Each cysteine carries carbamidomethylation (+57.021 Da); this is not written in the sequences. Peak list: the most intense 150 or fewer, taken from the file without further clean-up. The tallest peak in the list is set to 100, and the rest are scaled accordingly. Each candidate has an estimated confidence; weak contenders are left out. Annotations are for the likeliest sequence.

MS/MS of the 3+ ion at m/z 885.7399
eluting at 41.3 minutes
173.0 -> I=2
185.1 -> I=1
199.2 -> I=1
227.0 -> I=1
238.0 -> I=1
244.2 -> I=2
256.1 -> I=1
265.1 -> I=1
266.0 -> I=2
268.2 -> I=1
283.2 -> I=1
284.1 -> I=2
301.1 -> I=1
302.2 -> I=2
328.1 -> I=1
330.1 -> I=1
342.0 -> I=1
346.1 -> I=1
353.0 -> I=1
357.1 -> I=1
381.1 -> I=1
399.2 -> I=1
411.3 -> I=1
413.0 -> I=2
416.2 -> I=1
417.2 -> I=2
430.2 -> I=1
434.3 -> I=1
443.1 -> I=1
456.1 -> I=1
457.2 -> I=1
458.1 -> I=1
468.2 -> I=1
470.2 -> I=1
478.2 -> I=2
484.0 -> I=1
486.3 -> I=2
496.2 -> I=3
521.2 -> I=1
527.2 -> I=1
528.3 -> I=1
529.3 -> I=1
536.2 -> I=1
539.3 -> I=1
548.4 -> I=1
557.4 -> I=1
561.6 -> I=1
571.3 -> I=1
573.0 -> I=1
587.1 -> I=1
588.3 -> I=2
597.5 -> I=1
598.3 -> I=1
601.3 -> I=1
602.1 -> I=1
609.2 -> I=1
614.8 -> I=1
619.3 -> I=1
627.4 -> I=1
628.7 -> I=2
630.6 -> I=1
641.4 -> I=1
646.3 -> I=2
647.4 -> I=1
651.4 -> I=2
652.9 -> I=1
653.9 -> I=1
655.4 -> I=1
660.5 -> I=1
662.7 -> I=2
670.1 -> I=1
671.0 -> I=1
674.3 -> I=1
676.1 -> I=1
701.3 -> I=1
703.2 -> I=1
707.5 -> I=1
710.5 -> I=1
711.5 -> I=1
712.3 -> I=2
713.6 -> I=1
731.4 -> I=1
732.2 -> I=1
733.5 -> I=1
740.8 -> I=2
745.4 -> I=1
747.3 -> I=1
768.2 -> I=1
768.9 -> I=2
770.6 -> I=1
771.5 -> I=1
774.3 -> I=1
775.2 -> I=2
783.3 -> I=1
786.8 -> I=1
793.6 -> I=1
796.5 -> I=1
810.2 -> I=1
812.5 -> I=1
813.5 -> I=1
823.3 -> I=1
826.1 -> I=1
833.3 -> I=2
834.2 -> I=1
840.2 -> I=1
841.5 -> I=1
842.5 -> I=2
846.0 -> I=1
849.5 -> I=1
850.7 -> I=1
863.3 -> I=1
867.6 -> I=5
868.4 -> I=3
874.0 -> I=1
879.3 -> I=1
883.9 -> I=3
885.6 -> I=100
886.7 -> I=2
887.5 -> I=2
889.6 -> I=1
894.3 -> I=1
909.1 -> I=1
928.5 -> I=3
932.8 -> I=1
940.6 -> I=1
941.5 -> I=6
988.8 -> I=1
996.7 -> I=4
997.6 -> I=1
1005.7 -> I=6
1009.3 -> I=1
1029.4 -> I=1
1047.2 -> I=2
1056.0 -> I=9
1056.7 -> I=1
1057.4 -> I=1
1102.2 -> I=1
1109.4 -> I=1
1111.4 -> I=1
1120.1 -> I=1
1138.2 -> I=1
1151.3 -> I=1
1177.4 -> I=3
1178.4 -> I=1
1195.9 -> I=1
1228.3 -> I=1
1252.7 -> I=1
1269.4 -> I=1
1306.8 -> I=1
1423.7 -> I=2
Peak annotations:
283.2  y2 +QK[Label:13C(6)15N(2)]
430.2  y3 +F
588.3  y5 +GT
928.5  y9
1423.7  y13
712.3  y13^2+
768.9  y14^2+ +L
941.5  y17^2+ +DTE
1005.7  y18^2+ +Q
1056.0  y19^2+ +T
1120.1  y20^2+ +Q
1177.4  y21^2+ +D
173.0  b2 +DG
302.2  b3 +E
417.2  b4 +D
646.3  b6 +QT
774.3  b7 +Q
571.3  y5-17
996.7  y18-18^2+
284.1  b3-18
399.2  b4-18
527.2  b5-18
Sequences that fit:
  DGEDQTQDTELVETR[Label:13C(6)15N(4)]PAGDGTFQK[Label:13C(6)15N(2)] (99%)
Modifications: a heavy SILAC label on R15 and a heavy SILAC label on K24
Elemental formula: C96[13C]12H169N25[15N]6O46
Theoretical neutral mass: 2654.2063 Da
Mass error: -3.2 ppm
Share of listed intensity explained: 19%
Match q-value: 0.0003
Stretches of unproven order: D1-G2, D8-E10, V12-R15, P16-D19, G20-T21, Q23-K24

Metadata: Source organism: Homo sapiens. Recorded for this sample: strain: HEK293 Flp-In T-REx; material: whole cell lysate; medium: SILAC DMEM high glucose with 10% dialyzed FBS; time: 72 h after siRNA transfection; silac mix: TRABD siRNA versus non-targeting siRNA. The protease here was trypsin. Peptides were fragmented with HCD and the spectra were recorded on Orbitrap Ascend. Low-resolution MS/MS; allow 0.5 m/z on fragment masses.